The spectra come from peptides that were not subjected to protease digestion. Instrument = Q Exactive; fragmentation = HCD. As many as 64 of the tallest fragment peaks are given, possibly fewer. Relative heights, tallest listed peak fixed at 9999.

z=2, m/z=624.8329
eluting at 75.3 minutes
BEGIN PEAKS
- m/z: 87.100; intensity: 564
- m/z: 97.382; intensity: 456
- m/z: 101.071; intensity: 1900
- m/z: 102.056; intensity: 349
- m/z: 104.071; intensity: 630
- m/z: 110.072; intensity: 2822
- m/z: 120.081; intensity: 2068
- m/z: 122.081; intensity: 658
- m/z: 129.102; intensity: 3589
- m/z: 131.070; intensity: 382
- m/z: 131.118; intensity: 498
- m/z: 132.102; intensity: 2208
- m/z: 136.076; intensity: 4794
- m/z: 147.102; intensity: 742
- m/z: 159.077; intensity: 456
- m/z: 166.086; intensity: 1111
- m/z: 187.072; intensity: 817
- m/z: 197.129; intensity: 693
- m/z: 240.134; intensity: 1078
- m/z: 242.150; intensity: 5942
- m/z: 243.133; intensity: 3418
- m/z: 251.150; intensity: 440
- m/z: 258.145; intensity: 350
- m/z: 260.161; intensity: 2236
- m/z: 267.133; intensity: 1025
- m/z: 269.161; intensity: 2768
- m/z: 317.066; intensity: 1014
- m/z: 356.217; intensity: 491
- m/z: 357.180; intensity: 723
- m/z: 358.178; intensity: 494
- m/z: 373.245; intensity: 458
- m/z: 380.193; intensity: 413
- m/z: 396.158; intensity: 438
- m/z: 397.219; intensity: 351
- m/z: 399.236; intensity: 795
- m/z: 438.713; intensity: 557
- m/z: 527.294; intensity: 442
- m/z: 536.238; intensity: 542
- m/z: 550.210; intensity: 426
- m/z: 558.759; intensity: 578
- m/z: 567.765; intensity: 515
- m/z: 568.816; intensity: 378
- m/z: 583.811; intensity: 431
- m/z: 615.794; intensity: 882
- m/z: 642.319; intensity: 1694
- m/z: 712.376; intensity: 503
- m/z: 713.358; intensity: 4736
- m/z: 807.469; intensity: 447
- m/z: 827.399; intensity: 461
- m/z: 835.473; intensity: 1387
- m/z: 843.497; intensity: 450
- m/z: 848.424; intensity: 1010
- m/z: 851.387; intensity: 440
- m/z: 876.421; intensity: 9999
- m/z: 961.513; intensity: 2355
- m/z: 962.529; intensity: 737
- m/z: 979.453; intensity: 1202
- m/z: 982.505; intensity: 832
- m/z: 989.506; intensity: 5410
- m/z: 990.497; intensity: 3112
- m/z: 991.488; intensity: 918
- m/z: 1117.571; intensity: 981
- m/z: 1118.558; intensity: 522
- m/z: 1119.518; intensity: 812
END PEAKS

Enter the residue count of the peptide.
10 residues.

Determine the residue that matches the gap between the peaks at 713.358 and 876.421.
Taking the difference yields 163.063, in agreement with tyrosine (Y), residue mass 163.063.

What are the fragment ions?
Imm-Q	101.071
Imm-E	102.056
y1	132.102
Imm-Y	136.076
DA-28 internal	159.077
DA internal	187.072
y2-18	242.150
y2-17	243.133
y2	260.161
y3-17	356.217
b6^2+	357.180
y3	373.245
b3	399.236
b7^2+	438.713
b4	527.294
b5	642.319
b6	713.358
a7	848.424
b7	876.421
a8	961.513
b8	989.506
b9	1117.571

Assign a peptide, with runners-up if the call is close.
REIQDAYLQL - near certain

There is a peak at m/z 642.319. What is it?
Assignment for m/z 642.319: b5, i.e. the first 5 residues (REIQD), charge 1+.

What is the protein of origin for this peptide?
Phosphatidylinositol 3,4,5-trisphosphate-dependent Rac exchanger 1 protein (PREX1, Q8TCU6), residues 1073 to 1082.

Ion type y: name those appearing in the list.
y1, y2 and y3.

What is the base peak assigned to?
The peak at m/z 876.421 is the ion b7, which here means the first 7 residues (REIQDAY), charge 1+.